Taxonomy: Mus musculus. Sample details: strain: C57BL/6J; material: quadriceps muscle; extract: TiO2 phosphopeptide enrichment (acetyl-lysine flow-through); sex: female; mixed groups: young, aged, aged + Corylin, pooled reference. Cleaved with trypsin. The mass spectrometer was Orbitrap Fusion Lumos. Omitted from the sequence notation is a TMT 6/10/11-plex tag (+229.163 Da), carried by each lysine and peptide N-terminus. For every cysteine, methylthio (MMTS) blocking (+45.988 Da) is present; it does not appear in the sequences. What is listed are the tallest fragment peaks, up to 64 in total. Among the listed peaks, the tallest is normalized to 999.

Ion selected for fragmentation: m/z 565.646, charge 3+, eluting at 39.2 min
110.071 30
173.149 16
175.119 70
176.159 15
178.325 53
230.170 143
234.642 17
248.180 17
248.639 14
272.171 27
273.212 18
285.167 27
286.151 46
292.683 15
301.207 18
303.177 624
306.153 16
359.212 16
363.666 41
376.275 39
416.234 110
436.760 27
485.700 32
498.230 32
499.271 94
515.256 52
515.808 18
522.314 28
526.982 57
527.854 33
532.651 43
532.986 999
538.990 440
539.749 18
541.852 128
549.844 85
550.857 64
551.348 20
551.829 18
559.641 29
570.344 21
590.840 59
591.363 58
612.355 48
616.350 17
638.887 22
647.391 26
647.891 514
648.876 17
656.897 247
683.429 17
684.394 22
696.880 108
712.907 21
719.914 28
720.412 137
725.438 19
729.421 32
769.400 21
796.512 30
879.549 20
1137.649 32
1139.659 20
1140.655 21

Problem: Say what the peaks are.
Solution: y1 at 175.119 | tag ion at 230.170 | a1 at 273.212 | y2-H2O at 285.167 | y2-NH3 at 286.151 | b1 at 301.207 | y2 at 303.177 | b2 at 416.234 | y5++ at 436.760 | y4-NH3 at 498.230 | b3-H3PO4 at 499.271 | y4 at 515.256 | prec-H3PO4+++ at 532.986 | b6-H3PO4++ at 541.852 | y7++ at 549.844 | prec-H2O+++ at 559.641 | int KPD at 570.344 | b6++ at 590.840 | y8-H3PO4++ at 591.363 | b4-H3PO4 at 612.355 | b8-H3PO4++ at 647.891 | y9-H3PO4++ at 648.876 | int LKPD at 683.429 | b8++ at 696.880 | b5-H3PO4 at 725.438

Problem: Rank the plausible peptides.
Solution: ADT[Phospho]LLKPDQR
Posterior probability: 0.99

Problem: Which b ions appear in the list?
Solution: b1, b2, b6 and b8.

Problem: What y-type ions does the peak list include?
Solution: y1, y2, y4, y5 and y7.

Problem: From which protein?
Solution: Titin (Ttn, A2ASS6), residues 15516 to 15525.

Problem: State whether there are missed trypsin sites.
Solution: Missed sites: 0.